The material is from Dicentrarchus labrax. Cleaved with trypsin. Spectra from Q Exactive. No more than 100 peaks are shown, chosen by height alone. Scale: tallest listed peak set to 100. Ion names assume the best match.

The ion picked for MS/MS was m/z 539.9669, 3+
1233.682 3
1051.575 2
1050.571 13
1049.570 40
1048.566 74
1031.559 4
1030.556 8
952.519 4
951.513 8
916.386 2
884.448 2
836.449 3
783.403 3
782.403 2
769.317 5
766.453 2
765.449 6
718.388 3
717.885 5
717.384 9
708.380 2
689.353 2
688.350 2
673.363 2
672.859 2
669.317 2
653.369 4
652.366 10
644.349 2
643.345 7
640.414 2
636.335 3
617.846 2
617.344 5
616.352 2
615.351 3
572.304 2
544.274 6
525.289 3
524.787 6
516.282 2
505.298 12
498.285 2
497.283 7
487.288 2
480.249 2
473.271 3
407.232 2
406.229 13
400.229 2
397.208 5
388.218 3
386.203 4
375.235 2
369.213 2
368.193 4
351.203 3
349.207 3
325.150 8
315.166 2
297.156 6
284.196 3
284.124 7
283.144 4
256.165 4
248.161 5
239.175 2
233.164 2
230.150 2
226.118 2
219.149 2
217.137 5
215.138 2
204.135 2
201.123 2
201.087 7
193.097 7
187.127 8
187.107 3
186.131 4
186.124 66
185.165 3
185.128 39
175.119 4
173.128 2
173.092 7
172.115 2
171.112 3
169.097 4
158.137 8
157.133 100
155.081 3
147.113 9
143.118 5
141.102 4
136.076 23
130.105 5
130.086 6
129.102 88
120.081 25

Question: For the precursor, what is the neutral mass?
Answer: Using (m/z − 1.00728) × 3, the mass is 1616.879 Da.

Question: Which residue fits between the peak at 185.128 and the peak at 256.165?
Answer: For a gap of 71.037, the match is alanine (A), with residue mass 71.037.

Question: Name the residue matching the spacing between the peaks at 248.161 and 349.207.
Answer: With a residue mass of 101.048, threonine (T) matches the gap of 101.046.

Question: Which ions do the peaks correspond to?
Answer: 120.081 = imm F, 129.102 = y1-H2O, 130.086 = y1-NH3, 130.105 = y1-H2O isotope, 147.113 = y1, 155.081 = internal-PG, 157.133 = a2, 158.137 = a2 isotope, 173.092 = internal-AE-CO, 185.128 = b2, 186.124 = internal-GK, 186.131 = b2 isotope, 187.127 = internal-GK isotope, 201.087 = internal-AE, 230.150 = y2-H2O, 248.161 = y2, 256.165 = b3, 284.124 = internal-PGE, 297.156 = internal-EGK-H2O, 315.166 = internal-EGK, 349.207 = y3, 386.203 = internal-AEGK, 388.218 = y4-H2O, 397.208 = internal-PGEL, 406.229 = y4, 407.232 = y4 isotope, 487.288 = y5-H2O, 505.298 = y5, 524.787 = y10^2, 525.289 = y10^2 isotope, 544.274 = internal-PGELF, 617.344 = y12^2, 617.846 = y12^2 isotope, 643.345 = internal-PGELFV, 644.349 = internal-PGELFV isotope, 652.366 = y6, 653.369 = y6 isotope, 672.859 = y13-H2O^2, 673.363 = y13-H2O^2 isotope, 708.380 = y14-H2O^2, 717.384 = y14^2, 717.885 = y14^2 isotope, 718.388 = y14^2 2nd isotope, 765.449 = y7, 766.453 = y7 isotope, 951.513 = y9, 952.519 = y9 isotope, 1030.556 = y10-H2O, 1031.559 = y10-H2O isotope, 1048.566 = y10, 1049.570 = y10 isotope, 1050.571 = y10 2nd isotope, 1051.575 = y10 3rd isotope, 1233.682 = y12

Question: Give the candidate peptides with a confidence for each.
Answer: ALAEGKPGELFVGTTK
Confidence: 99%

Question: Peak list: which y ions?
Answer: y1, y2, y3, y4, y5, y6, y7, y9, y10, y12 and y14.

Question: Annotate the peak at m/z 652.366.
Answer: m/z 652.366 is y6: the last 6 residues (FVGTTK), charge 1+.

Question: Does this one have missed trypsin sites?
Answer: Missed cleavages: none.

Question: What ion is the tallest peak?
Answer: At m/z 157.133: a2, corresponding to the first 2 residues (AL), charge 1+, minus CO.